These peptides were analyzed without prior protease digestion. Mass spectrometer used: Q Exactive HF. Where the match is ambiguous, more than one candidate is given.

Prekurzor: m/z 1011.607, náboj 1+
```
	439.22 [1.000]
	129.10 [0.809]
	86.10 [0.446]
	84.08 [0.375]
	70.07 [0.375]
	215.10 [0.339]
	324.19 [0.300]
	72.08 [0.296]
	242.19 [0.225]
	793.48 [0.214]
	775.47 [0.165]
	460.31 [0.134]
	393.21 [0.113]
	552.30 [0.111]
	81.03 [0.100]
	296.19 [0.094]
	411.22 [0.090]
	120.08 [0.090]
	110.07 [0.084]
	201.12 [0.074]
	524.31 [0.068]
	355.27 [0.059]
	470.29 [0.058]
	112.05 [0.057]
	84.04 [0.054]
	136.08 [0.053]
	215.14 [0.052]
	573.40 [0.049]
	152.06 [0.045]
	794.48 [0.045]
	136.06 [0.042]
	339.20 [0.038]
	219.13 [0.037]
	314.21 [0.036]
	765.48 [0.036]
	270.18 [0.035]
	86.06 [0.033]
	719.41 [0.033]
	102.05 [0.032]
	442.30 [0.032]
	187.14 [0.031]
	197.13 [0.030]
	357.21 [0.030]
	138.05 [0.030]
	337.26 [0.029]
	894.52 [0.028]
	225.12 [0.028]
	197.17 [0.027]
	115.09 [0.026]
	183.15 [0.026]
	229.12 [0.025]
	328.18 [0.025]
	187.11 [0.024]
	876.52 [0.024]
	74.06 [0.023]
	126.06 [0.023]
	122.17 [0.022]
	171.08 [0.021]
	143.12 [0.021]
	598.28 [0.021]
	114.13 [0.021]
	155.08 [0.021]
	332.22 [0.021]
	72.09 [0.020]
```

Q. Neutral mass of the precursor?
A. The calculation (m/z − 1.00728) × 1 returns 1010.600 Da.

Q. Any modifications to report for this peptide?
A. Yes - cyclisation to pyroglutamate on the N-terminus.

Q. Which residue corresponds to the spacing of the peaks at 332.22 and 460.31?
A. Here the gap is 128.09, a match for lysine (K) with its residue mass of 128.09.

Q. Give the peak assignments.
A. 219.13 = y2; 332.22 = y3; 460.31 = y4; 573.40 = y5; 225.12 = b2; 324.19 = b3; 439.22 = b4; 552.30 = b5; 793.48 = b7; 894.52 = b8; 201.12 = y2-H2O; 314.21 = y3-H2O; 442.30 = y4-H2O; 775.47 = b7-H2O; 876.52 = b8-H2O; 84.04 = a1; 197.13 = a2; 296.19 = a3; 411.22 = a4; 524.31 = a5; 765.48 = a7; 187.11 = internal-VD-CO; 187.14 = internal-LT-CO; 215.10 = internal-VD; 215.14 = internal-LT; 229.12 = internal-DL; 242.19 = internal-LK; 328.18 = internal-LVD; 355.27 = internal-LKL; 357.21 = internal-DLK; 470.29 = internal-DLKL; 72.08 = imm. V; 74.06 = imm. T; 84.08 = imm. K-NH3; 86.10 = imm. L/I

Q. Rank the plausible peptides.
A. [Gln->pyro-Glu]-QLVDLKLTV
Confidence: confident
Close rivals: none close